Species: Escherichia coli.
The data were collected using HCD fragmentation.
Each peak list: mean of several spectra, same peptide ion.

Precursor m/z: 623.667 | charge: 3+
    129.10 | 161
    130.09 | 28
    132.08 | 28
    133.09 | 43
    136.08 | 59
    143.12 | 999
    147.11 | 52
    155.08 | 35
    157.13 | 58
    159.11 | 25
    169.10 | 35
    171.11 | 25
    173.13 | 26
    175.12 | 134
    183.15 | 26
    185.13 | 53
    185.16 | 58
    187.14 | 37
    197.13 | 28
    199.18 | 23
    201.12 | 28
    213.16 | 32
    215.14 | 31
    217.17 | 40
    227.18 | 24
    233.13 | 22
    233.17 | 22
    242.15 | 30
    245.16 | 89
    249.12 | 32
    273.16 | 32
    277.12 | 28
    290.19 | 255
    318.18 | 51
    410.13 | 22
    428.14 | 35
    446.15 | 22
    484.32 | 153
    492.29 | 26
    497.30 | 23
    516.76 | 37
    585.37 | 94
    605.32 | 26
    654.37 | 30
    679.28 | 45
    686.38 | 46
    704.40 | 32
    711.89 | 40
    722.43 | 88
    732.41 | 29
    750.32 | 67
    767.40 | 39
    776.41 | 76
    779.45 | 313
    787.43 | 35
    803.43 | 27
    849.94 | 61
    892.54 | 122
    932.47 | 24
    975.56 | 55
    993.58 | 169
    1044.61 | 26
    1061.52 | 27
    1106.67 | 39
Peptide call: (+57.02)-IFEDNSLTIGHTPLVR
ID confidence: 0.99
PTMs: carbamidomethylation on the N-terminus
Elemental formula: C83H133N23O26
Calculated mass: 1867.9792 Da
Share of listed intensity explained: 69%
Cleavages seen: 12 of 15
Protein: Cysteine synthase A (cysK, P0ABK5)
Residues: 4-19
Stretches of unproven order: N5-S6, P13-V15
Peak assignments: 143.12: a1; 779.45: y7; 290.19: a2; 993.58: y9; 484.32: y4; 175.12: y1; 892.54: y8; 585.37: y5; 722.43: y6; 776.41: y14++; 849.94: y15++; 185.16: int LV-CO; 975.56: y9-H2O; 318.18: b2; 711.89: y13++; 1106.67: y10; 767.40: y14-H2O++; 187.14: int LT-CO; 249.12: int FE-CO; 213.16: int LV; 215.14: int LT; 654.37: y12++; 197.13: int LT-H2O; 201.12: int SL; 277.12: int FE; 173.13: int SL-CO; 171.11: b1; 497.30: y9++; 446.15: int EDNS